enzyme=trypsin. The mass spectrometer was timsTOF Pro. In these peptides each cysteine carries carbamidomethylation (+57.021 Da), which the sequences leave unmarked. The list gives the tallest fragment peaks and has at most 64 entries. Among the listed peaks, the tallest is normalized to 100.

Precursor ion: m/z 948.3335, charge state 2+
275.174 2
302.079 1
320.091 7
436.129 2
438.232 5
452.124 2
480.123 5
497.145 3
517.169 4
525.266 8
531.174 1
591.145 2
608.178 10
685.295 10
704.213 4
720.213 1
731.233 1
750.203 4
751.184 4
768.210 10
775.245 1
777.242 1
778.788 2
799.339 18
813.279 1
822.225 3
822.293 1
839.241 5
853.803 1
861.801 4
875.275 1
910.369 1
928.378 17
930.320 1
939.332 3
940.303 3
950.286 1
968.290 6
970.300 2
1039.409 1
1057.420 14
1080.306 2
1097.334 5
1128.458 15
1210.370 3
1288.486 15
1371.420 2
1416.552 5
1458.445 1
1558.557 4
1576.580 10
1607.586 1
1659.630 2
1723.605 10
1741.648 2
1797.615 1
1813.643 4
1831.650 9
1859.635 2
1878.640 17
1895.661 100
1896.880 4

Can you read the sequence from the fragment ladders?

Precursor neutral mass is 1894.652 Da (m/z 948.3335, charge state 2+).

Reading from the C-terminal end, the y series starts at water plus a proton (19.018):
y2 275.174: +256.156 = a gap that fits K + Q (order open)
y3 438.232: +163.058 = Y
y4 525.266: +87.034 = S
y5 685.295: +160.029 = C(+57.02)
y6 799.339: +114.044 = N
y7 928.378: +129.039 = E
y8 1057.420: +129.042 = E
y9 1128.458: +71.038 = A
y10 1288.486: +160.028 = C(+57.02)
y11 1416.552: +128.066 = Q
y12 1576.580: +160.028 = C(+57.02)
y13 1723.605: +147.025 = M(+15.99)
The gap from the last y ion to the whole peptide (MH+) is 172.05, which corresponds to a gap that fits D + G (order open)

b series from the N-terminal end, starting value H+ (1.007):
b ion 320.091: +319.084 = an unresolved gap
b ion 480.123: +160.032 = C(+57.02)
b ion 608.178: +128.055 = Q
b ion 768.210: +160.032 = C(+57.02)
b ion 839.241: +71.031 = A
b ion 968.290: +129.049 = E
b ion 1097.334: +129.044 = E
b ion 1371.420: +274.086 = a gap that fits C(+57.02) + N (order open)
b ion 1458.445: +87.025 = S
End of the b ladder to MH+ - H2O: 419.20 = an unresolved gap

Partial sequence: <gap 172.05>M[Oxidation]CQCAEENCSY<gap 256.156>.

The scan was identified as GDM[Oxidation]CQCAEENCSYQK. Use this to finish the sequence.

Gap 172.05 -> GD (172.048)
Gap 256.156 -> QK (256.154)
The whole peptide comes to 1894.659 Da, against 1894.652 measured.

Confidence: high, 99%
Assignments: y2 (275.174), b3-H2O (302.079), b3 (320.091), int M[Oxidation]CQ (436.129), y3 (438.232), a4 (452.124), b4 (480.123), y4 (525.266), b5-NH3 (591.145), b5 (608.178), y5 (685.295), b6-CH4SO (704.213), b6-H2O (750.203), b6-NH3 (751.184), b6 (768.210), b7-CH4SO (775.245), y6 (799.339), b7-NH3 (822.225), b7 (839.241), y13-NH3++ (853.803), y7-H2O (910.369), y7 (928.378), precursor-H2O++ (939.332), b8-H2O (950.286), b8 (968.290), y8-H2O (1039.409), y8 (1057.420), b9-NH3 (1080.306), b9 (1097.334), y9 (1128.458), y10 (1288.486), b11 (1371.420), y11 (1416.552), b12 (1458.445), y12-H2O (1558.557), y12 (1576.580), y13 (1723.605), precursor (1895.661)